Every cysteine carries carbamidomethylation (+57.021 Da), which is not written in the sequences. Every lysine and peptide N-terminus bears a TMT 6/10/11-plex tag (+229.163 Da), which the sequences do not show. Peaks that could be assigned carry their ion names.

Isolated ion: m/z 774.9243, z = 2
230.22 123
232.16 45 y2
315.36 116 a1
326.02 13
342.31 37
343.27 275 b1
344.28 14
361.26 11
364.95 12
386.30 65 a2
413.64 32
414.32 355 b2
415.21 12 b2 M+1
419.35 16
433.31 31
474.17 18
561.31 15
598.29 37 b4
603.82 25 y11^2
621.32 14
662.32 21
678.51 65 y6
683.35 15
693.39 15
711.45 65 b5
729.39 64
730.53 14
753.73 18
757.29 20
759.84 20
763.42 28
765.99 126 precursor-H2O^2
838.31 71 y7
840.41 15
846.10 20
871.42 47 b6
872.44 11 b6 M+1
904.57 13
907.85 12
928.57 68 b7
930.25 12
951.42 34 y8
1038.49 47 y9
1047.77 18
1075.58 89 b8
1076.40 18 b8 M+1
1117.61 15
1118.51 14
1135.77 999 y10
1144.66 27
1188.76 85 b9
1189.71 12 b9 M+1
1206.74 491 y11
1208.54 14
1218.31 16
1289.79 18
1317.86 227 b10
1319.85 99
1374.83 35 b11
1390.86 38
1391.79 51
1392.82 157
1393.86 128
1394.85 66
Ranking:
#1 LAPSLCGFLEGR | 0.99
Modifications: only the fixed ones; Elemental formula: C66[13C]4H114N17[15N]O19S; Calculated mass: 1547.8333 Da; Precursor error: +0.5 ppm; Share of listed intensity explained: 73%; Bond coverage: 11 of 11; Measured neutral mass: 1547.834 Da

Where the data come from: Organism of origin: Paratrimastix pyriformis. Sample details: material: cells; tmt channels: differential centrifugation subcellular fractions (LOPIT). Protease for the digest: trypsin. Instrument used: Orbitrap Fusion. Fragmentation used: CID. Fragment m/z values are accurate only to about 0.5.